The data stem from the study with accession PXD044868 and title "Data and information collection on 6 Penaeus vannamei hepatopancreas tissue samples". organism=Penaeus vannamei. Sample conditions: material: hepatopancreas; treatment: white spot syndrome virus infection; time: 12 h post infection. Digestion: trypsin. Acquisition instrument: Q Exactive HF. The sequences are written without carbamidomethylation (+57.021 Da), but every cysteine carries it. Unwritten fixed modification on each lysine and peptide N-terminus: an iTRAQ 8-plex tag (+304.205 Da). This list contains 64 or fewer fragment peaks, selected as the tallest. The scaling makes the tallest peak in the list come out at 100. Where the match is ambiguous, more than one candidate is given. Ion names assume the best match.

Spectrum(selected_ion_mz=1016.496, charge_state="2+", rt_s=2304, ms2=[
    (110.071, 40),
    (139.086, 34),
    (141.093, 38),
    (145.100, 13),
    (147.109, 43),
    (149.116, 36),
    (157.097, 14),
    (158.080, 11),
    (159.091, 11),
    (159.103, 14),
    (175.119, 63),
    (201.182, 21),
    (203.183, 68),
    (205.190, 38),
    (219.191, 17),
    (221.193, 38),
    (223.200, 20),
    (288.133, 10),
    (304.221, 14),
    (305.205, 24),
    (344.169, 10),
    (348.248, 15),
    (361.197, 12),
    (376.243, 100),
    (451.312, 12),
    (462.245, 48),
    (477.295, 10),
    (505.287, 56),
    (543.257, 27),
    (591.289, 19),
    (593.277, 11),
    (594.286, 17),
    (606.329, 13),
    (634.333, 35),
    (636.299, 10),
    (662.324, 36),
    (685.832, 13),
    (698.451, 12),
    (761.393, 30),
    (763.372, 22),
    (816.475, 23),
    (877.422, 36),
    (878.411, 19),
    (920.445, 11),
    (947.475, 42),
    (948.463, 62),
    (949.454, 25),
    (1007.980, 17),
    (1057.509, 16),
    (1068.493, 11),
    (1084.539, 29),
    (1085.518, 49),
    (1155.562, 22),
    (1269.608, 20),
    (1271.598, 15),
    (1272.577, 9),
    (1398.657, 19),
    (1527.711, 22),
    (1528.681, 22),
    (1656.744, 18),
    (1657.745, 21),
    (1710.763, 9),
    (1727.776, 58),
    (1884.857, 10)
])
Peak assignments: 175.119: y1, 361.197: y2, 462.245: y3, 591.289: y4, 662.324: y5, 761.393: y6, 947.475: y7, 1084.539: y8, 1155.562: y9, 1269.608: y10, 1398.657: y11, 1527.711: y12, 1656.744: y13, 376.243: b1, 505.287: b2, 634.333: b3, 763.372: b4, 877.422: b5, 948.463: b6, 1085.518: b7, 543.257: b7^2+, 1271.598: b8, 636.299: b8^2+, 685.832: b9^2+, 344.169: y2-NH3, 1068.493: b7-NH3, 920.445: b13-H2O^2+, 348.248: a1, 477.295: a2, 606.329: a3, 1007.980: precursor-NH3^2+, 288.133: TW internal, 110.071: imm(H), 159.091: imm(W), 1657.745: y13 M+1
Proposed sequence: AEEENAHWVAETWR [0.99]
Modified residues: only the fixed ones
Molecular formula: C83[13C]7H130N25[15N]O28
Monoisotopic mass: 2030.9753 Da
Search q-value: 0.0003
Taxon: Penaeus vannamei
Precursor neutral mass: 2030.977 Da